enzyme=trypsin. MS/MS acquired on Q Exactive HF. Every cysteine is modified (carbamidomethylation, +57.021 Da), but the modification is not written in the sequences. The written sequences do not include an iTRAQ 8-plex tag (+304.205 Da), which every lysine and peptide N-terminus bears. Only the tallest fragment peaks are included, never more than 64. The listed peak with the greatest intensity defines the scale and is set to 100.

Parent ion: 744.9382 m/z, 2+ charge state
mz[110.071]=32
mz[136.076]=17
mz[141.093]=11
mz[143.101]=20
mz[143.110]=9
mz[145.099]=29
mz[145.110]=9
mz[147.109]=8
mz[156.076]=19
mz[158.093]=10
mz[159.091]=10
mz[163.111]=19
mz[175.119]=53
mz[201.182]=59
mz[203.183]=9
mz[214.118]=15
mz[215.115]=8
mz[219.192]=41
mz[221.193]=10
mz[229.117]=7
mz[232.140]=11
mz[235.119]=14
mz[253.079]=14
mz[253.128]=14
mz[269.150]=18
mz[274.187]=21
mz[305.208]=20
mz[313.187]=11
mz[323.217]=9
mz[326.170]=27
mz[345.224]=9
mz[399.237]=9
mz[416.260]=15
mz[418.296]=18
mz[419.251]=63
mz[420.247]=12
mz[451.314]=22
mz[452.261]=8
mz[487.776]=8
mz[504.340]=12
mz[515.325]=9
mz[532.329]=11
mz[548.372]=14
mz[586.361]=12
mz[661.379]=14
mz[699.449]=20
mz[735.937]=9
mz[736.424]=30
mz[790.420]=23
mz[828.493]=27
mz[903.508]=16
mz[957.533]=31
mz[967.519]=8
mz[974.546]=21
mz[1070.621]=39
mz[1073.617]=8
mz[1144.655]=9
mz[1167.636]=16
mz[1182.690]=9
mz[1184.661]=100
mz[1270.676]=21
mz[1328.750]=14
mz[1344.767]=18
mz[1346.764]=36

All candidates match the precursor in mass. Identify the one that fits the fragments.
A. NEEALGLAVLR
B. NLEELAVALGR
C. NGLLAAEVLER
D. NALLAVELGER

B, which is NLEELAVALGR. Matched b and y ions per candidate: 3 for A, 18 for B, 3 for C and 3 for D.

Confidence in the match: very high
Fragment ions: 158.093 -> y1-NH3; 175.119 -> y1; 215.115 -> y2-NH3; 232.140 -> y2; 345.224 -> y3; 399.237 -> y4-NH3; 416.260 -> y4; 419.251 -> b1; 504.340 -> a2; 515.325 -> y5; 532.329 -> b2; 586.361 -> y6; 661.379 -> b3; 699.449 -> y7; 735.937 -> prec-H2O++; 736.424 -> prec-NH3++; 790.420 -> b4; 828.493 -> y8; 903.508 -> b5; 957.533 -> y9; 974.546 -> b6; 1070.621 -> y10; 1073.617 -> b7; 1144.655 -> b8